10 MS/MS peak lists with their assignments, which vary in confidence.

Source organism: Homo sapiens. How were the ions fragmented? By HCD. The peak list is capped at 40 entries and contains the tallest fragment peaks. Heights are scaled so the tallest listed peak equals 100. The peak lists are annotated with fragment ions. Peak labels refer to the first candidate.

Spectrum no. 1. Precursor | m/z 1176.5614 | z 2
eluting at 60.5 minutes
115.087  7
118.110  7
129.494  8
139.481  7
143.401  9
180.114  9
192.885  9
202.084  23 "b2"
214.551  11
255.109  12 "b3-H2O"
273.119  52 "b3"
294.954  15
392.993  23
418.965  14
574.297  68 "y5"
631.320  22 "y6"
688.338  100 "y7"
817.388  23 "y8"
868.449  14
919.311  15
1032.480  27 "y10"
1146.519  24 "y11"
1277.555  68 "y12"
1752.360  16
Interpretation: SNAMLFALNIMNSQEGGPSSQR
How sure: strong, 90%
Lower-ranked matches: none close
Molecular formula: C97H158N30O34S2; Bonds covered: 9 of 21; Taxon: Homo sapiens

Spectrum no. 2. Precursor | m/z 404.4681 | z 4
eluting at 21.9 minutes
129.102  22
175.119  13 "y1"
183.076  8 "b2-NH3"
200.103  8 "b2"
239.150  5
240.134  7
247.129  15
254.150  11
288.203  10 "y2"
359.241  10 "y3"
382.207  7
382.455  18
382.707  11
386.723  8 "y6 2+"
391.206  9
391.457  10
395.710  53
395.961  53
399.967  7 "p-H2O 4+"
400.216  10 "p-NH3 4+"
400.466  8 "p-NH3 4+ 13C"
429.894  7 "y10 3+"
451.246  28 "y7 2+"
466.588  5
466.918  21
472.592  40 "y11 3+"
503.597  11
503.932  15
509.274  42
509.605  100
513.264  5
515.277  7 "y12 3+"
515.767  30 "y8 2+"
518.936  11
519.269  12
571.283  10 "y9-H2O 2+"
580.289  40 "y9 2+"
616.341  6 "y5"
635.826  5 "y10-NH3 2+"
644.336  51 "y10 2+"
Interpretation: AQKKEEERQEALR
How sure: very strong, 99%
Lower-ranked matches: none close
Molecular formula: C66H115N23O24; Bonds covered: 11 of 12; Taxon: Homo sapiens

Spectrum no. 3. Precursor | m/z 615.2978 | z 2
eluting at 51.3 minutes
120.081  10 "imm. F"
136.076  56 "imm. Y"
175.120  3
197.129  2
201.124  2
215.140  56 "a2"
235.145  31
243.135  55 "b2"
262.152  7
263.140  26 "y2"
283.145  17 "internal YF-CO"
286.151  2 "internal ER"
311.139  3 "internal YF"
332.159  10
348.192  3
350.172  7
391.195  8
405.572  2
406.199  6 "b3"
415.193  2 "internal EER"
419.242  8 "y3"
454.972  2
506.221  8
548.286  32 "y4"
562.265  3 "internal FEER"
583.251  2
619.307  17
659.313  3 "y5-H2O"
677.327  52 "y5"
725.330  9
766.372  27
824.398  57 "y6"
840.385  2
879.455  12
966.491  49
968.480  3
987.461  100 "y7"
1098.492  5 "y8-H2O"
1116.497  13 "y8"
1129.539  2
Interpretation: LEYFEERPF
How sure: very strong, 99%
Lower-ranked matches: none close
Molecular formula: C59H80N12O17; Bonds covered: 7 of 8; Taxon: Homo sapiens

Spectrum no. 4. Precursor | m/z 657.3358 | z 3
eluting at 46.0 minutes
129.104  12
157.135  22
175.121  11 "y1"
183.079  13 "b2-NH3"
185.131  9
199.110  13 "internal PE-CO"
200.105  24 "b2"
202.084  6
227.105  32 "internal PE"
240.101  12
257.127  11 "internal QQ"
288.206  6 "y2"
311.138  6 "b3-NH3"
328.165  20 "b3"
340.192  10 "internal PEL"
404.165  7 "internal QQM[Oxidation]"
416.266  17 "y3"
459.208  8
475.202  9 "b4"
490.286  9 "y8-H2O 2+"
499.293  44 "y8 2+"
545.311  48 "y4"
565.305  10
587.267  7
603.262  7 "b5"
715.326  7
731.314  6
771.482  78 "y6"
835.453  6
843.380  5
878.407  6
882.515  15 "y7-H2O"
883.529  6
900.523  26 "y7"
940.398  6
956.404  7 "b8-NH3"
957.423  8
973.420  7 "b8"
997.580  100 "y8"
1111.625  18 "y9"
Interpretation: AQQM[Oxidation]QQQNPELIEQLR
How sure: very strong, 99%
Lower-ranked matches: none close
Molecular formula: C81H136N26O29S; Bonds covered: 12 of 15; Taxon: Homo sapiens

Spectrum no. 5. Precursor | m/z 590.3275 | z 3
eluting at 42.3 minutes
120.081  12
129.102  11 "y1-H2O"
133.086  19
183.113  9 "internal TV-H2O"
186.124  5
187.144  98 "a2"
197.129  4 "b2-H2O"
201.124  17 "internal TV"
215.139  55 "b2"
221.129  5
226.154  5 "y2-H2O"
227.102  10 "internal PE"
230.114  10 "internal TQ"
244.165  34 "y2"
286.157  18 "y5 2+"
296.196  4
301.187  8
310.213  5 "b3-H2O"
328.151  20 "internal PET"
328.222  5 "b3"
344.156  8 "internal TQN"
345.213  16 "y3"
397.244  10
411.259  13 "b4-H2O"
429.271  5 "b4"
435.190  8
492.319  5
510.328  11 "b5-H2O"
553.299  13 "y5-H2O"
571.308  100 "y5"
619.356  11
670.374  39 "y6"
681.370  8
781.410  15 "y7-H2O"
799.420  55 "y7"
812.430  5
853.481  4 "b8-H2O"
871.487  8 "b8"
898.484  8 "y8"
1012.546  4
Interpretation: TLLTVTQNVEVPETPK
How sure: very strong, 99%
Lower-ranked matches: none close
Molecular formula: C78H133N19O27; Bonds covered: 9 of 15; Taxon: Homo sapiens

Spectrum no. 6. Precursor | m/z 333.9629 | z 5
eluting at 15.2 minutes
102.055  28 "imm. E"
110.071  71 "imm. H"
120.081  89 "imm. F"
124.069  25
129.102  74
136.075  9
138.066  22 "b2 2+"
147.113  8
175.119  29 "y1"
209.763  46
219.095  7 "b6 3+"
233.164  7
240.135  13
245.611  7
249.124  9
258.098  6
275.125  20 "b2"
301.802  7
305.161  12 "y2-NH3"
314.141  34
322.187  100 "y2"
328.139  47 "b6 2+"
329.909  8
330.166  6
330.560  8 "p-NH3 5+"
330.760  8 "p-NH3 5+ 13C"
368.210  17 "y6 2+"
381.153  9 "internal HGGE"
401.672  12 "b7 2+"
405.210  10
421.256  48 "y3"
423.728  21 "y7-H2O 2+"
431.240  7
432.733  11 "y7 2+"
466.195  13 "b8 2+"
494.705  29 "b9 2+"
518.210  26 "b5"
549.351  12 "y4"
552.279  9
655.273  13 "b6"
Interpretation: HHGGEHFEGEKVFR
How sure: very strong, 99%
Lower-ranked matches: none close
Molecular formula: C74H104N24O21; Bonds covered: 10 of 13; Taxon: Homo sapiens

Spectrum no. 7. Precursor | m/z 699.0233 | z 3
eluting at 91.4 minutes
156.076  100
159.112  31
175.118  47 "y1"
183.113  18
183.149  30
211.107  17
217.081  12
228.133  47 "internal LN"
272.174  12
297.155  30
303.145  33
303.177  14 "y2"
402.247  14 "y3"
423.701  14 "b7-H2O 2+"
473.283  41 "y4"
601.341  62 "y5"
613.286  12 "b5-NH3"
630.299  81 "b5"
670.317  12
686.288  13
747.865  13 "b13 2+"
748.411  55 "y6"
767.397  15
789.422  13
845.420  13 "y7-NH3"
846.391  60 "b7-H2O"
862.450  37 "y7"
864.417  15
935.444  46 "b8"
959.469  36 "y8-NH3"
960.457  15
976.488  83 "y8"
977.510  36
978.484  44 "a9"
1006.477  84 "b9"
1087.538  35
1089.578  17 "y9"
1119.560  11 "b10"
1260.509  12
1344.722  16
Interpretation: RLMNDFSAALNNFQAVQR
How sure: very strong, 99%
Lower-ranked matches: none close
Molecular formula: C90H143N29O27S; Bonds covered: 11 of 17; Taxon: Homo sapiens

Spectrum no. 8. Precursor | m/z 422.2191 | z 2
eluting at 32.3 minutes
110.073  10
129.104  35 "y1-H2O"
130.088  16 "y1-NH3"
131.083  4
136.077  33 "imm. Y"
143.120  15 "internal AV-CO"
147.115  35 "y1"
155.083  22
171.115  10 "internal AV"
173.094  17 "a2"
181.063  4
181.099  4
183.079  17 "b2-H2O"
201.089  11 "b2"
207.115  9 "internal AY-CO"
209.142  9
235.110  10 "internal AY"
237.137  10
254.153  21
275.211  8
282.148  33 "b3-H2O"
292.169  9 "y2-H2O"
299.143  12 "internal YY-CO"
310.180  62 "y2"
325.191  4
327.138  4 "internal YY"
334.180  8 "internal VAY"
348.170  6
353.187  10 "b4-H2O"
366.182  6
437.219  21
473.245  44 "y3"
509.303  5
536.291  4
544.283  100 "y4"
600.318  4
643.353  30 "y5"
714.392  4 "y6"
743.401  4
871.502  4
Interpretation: EAVAYYK
How sure: very strong, 99%
Lower-ranked matches: none close
Molecular formula: C40H58N8O12; Bonds covered: 6 of 6; Taxon: Homo sapiens

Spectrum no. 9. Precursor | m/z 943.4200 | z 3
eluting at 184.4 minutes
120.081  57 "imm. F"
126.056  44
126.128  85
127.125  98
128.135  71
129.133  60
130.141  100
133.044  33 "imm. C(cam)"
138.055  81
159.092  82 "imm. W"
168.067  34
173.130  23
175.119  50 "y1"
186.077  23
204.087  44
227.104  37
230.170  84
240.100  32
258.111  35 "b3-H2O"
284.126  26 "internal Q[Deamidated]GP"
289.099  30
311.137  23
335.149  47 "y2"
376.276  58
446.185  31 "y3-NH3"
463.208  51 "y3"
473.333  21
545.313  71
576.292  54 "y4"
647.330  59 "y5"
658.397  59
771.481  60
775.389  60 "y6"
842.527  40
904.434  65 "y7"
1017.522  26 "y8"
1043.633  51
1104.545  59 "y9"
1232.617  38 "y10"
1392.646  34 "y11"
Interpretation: TSSLAC[Carbamidomethyl]AQ[Deamidated]GPEFWC[Carbamidomethyl]QSLEQALQC[Carbamidomethyl]R
How sure: moderate, 65%
Lower-ranked matches: TSSLAC[Carbamidomethyl]AQGPEFWC[Carbamidomethyl]QSLEQALQC[Carbamidomethyl]R via the M+1 peak (very weak, 25%)
The extra dalton could be deamidation or an isotope peak.
Taxon: Homo sapiens

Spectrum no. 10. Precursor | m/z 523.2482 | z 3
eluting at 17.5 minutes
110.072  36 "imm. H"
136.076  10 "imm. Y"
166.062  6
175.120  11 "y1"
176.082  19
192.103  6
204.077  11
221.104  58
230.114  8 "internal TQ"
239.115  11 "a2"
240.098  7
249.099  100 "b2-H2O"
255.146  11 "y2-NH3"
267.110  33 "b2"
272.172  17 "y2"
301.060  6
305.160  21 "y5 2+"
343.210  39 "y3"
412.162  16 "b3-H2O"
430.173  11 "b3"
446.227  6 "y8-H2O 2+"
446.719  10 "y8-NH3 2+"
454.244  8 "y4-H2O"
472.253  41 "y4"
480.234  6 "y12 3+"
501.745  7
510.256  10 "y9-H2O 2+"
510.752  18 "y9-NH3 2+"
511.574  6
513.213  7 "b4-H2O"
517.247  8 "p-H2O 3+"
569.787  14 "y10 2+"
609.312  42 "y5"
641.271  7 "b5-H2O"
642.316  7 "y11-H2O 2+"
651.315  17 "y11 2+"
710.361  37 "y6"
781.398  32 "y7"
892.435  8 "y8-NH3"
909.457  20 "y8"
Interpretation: Q[Deamidated]HYTQQATHEAPR
How sure: very strong, 99%
Lower-ranked matches: none close
Molecular formula: C66H98N22O23; Bonds covered: 11 of 12; Taxon: Homo sapiens